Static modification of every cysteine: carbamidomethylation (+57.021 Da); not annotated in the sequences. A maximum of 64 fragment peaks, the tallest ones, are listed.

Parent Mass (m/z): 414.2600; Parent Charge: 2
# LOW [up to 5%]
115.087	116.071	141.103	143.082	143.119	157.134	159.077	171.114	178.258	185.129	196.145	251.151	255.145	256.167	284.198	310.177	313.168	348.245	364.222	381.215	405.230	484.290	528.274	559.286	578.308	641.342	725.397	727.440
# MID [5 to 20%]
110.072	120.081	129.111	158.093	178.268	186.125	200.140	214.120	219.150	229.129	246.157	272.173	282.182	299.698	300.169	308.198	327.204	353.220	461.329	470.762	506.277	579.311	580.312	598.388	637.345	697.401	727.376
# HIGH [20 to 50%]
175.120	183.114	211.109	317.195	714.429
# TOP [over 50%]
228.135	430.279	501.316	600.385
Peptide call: LNVALAAR
Estimated confidence: 99%
Mods: none; Mass error: +3.6 ppm; Matched intensity: 69%; Bonds covered: 7 of 7; Protein match: Probable outer membrane protein (RHE_CH03512, Q2K4G8); Measured neutral mass: 826.505 Da; Residues whose order the peaks leave open: none
What each peak is:
* 115.087 = int AA-CO
* 143.082 = int AA
* 143.119 = int VA-CO
* 157.134 = int AL-CO
* 158.093 = y1-NH3
* 171.114 = int VA
* 175.120 = y1
* 185.129 = int AL
* 186.125 = int NV-CO
* 200.140 = a2
* 211.109 = b2-NH3
* 214.120 = int NV
* 228.135 = b2
* 229.129 = y2-NH3
* 246.157 = y2
* 256.167 = int ALA
* 284.198 = int VAL
* 300.169 = y3-NH3
* 310.177 = b3-NH3
* 317.195 = y3
* 327.204 = b3
* 381.215 = b4-NH3
* 430.279 = y4
* 484.290 = y5-NH3
* 501.316 = y5
* 600.385 = y6
* 697.401 = y7-NH3
* 714.429 = y7

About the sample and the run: Taxon: Rhizobium etli CFN 42. The sample: strain: CFN42; material: bacteroids from root nodules; setting: symbiosis with Phaseolus vulgaris; time: 18 days post-inoculation. Digested with trypsin. Which instrument and fragmentation? LTQ and HCD.